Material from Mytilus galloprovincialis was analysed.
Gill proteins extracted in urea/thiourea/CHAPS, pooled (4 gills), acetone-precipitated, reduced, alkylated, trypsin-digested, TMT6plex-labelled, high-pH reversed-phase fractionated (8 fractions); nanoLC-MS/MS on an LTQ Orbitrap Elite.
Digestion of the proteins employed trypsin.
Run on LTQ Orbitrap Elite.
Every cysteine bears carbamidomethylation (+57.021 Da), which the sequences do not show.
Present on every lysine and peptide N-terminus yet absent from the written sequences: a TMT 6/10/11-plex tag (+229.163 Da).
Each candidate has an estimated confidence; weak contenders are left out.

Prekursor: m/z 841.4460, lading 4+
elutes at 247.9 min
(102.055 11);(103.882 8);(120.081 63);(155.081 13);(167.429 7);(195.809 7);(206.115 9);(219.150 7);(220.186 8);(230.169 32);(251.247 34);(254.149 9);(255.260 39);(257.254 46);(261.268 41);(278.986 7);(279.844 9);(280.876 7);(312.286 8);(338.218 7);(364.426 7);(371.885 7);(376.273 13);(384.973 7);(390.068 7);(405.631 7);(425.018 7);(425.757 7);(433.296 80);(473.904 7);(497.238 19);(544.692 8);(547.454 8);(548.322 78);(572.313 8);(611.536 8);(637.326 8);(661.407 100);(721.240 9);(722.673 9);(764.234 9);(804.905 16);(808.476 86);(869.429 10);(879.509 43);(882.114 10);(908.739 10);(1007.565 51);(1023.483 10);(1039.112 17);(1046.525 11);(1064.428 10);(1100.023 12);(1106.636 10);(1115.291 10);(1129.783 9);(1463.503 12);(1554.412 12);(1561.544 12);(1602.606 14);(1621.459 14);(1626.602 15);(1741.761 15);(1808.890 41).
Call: YKPDSDDLSEEAVTTFVQAFLDGK (strong, 90%)
Calculated mass: 3361.7538 Da
Mass error: +0.3 ppm
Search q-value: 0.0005
Observed mass: 3361.755 Da
Residues whose order the peaks leave open: Y1-E10, V13-F16
Ions assigned: {"102.055": "imm E", "120.081": "imm F", "230.169": "intact tag", "376.273": "y1", "433.296": "y2", "548.322": "y3", "661.407": "y4", "804.905": "b10 2+", "808.476": "y5", "869.429": "b11 2+", "879.509": "y6", "1007.565": "y7", "1046.525": "b15-H2O 2+", "1106.636": "y8", "1808.890": "b12"}